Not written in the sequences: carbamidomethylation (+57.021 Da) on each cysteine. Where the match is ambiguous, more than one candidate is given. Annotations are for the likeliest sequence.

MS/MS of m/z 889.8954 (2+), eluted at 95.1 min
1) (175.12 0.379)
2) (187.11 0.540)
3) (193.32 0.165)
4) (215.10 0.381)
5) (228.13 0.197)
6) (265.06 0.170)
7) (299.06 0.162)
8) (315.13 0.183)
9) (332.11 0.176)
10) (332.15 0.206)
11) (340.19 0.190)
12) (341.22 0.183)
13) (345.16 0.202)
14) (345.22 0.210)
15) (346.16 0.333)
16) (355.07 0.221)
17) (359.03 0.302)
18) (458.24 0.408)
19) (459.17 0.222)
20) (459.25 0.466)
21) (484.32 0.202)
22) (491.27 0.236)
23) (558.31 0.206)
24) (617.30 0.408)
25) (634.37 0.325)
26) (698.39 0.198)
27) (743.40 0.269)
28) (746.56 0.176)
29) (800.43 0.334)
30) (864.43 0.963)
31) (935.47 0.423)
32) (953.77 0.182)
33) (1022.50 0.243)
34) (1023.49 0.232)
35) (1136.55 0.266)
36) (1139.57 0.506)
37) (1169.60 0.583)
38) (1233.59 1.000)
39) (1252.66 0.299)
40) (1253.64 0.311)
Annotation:
175.12,y1 +R
345.22,y3 +AV
864.43,y8
935.47,y9 +A
1022.50,y10 +S
1136.55,y11 +N
1233.59,y12 +P
617.30,y12++
215.10,b2 +DV
459.17,b4 +ED
800.43,y8-CH4SO
1169.60,y12-CH4SO
187.11,a2
332.11,int EDS
Sequence: DVEDSPNSAGSM(ox)IDAVR
Reliability: 99%
Other candidates: none close
PTMs: oxidation on M12; Error: -1.5 ppm; Share of listed intensity explained: 48%; From protein: Myo-inositol-1-phosphate synthase GAPDH-like domain-containing protein (aq_1763, O67641); Precursor neutral mass: 1777.776 Da

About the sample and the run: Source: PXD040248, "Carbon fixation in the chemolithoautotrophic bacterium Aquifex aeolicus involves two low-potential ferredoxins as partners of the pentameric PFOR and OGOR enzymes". The sample derives from Aquifex aeolicus. Protein cleavage by trypsin. The fragmentation method was HCD, and the measurements were made on Q Exactive.